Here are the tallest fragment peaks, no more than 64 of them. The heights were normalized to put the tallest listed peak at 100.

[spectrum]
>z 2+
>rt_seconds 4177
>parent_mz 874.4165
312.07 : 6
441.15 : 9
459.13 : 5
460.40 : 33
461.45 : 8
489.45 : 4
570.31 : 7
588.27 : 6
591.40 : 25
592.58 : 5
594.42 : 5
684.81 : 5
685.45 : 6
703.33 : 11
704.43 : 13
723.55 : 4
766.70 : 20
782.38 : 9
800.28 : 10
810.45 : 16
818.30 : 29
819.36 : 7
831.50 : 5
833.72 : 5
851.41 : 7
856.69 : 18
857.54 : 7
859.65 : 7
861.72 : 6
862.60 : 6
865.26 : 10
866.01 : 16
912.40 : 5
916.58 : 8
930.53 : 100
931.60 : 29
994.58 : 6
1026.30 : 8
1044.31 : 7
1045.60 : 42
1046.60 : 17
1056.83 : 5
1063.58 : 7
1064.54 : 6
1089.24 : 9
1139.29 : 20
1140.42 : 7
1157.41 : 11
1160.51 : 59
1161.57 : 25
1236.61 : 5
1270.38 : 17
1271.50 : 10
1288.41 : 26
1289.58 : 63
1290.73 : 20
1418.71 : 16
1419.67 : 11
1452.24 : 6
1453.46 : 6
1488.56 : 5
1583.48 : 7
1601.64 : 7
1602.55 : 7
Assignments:
930.53  y8
1289.58  y11
1160.51  y10
1045.60  y9
460.40  y4
931.60  y8 iso1
818.30  b7
1288.41  b11
591.40  y5
1161.57  y10 iso1
766.70  y13²⁺
1290.73  y11 iso1
1046.60  y9 iso1
1418.71  y12
704.43  y6
1157.41  b10
1419.67  y12 iso1
703.33  b6
865.26  precursor-H2O²⁺
800.28  b7-H2O
441.15  b4-H2O
1026.30  b9-H2O
461.45  y4 iso1
570.31  b5-H2O
1601.64  b14
1602.55  b14 iso1
1044.31  b9
819.36  b7 iso1
312.07  b3-H2O
588.27  b5
459.13  b4
592.58  y5 iso1
1488.56  b13
Call: ESLEEDDPELMSIIK - 99%
Modified residues: none | Precursor mass error: -2.8 ppm | Bond coverage: 11 of 14 | Stretches of unproven order: E1-S2, P8-E9, S12-I13

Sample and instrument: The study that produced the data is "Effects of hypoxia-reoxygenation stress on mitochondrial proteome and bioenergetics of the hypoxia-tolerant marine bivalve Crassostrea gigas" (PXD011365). Sample species: Magallana gigas. Recorded for this sample: material: gill mitochondria. Enzymatic digestion was performed using trypsin. Ion dissociation was performed by CID. Fragment masses are of low resolution, good to about 0.5 m/z.